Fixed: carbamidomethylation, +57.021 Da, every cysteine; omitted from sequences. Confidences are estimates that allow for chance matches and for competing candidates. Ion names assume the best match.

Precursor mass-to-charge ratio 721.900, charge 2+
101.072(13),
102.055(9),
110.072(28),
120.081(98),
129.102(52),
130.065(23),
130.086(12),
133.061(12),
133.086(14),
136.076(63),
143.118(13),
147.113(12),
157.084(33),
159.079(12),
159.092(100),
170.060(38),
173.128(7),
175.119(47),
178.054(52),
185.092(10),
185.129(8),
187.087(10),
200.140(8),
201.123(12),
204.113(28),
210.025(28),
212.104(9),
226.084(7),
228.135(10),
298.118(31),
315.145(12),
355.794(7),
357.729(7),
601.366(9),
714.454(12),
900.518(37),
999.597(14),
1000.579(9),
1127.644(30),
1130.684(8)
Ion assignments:
y1: 175.119
y5: 601.366
y6: 714.454
y6^2+: 357.729
y8: 999.597
b2: 315.145
b2-NH3: 298.118
Q immonium: 101.072
E immonium: 102.055
W immonium: 159.092
Likeliest peptide: WQQVWLLALER with an M+1 precursor - 90%
Modified residues: none | Elemental formula: C69H104N18O16 | Monoisotopic mass: 1440.7878 Da | Matched intensity: 27% | Cleavages seen: 5 of 10 | Neutral mass: 1441.785 Da (M+1 peak) | Order taken from the database: W1-Q2, V4-W5, L7-E10

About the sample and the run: The analysed material came from Homo sapiens. The sample: material: peripheral blood mononuclear cells; treatment: inflammatory stimulation plus dexamethasone; extract: cytoplasmic proteins. Proteins were proteolysed with trypsin. Spectra were acquired by HCD fragmentation.